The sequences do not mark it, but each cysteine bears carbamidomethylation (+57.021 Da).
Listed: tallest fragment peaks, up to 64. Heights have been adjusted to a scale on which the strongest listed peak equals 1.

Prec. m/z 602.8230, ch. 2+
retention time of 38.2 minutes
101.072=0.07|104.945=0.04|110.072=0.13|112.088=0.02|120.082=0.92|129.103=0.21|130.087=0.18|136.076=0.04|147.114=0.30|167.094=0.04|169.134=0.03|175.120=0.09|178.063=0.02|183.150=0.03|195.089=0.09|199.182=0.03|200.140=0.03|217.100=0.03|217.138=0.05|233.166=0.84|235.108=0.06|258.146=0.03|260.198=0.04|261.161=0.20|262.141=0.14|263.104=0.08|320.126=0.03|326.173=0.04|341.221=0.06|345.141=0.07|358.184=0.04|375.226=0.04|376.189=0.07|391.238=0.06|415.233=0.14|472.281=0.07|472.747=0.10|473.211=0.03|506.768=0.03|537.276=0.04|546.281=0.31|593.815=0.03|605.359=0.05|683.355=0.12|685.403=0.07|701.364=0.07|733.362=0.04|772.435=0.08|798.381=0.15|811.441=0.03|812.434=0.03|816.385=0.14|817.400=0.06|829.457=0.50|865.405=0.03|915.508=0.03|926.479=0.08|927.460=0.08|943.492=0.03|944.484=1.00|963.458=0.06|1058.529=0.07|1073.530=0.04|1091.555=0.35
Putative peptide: IFDGSGRPIDK
Probability correct: 99%
Could also be: -
Elemental formula: C53H85N15O17 | Share of listed intensity explained: 78% | Cleavages seen: 9 of 10 | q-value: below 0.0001 | Protein: V-type proton ATPase subunit B (VMA2, Q59PT0) | Species: Candida albicans | Precursor neutral mass: 1203.631 Da | Order taken from the database: G6-R7
Assigned peaks: {"y9": 944.484, "immonium F": 120.082, "a2": 233.166, "y8": 829.457, "y10": 1091.555, "y10++": 546.281, "y1": 147.114, "y1-H2O": 129.103, "b2": 261.161, "y1-NH3": 130.087, "y8++": 415.233, "y2": 262.141, "y9++": 472.747, "y9-NH3": 927.460, "y7": 772.435, "internal FD": 263.104, "b9-NH3": 926.479, "y4": 472.281, "b3": 376.189, "b10": 1058.529, "y6": 685.403, "internal FD-CO": 235.108, "internal PID": 326.173, "y10-H2O++": 537.276, "b7": 733.362, "b7-H2O++": 358.184, "y3": 375.226, "p-H2O++": 593.815, "y8-NH3": 812.434, "y8-H2O": 811.441, "internal FDG": 320.126, "immonium R-NH3": 112.088}

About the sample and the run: This sample is of Candida albicans origin. Conditions of this sample: material: isolated mitochondria; extract: FASP trypsin digest. Enzyme used for proteolysis: trypsin. Setup: LTQ Orbitrap Elite, HCD.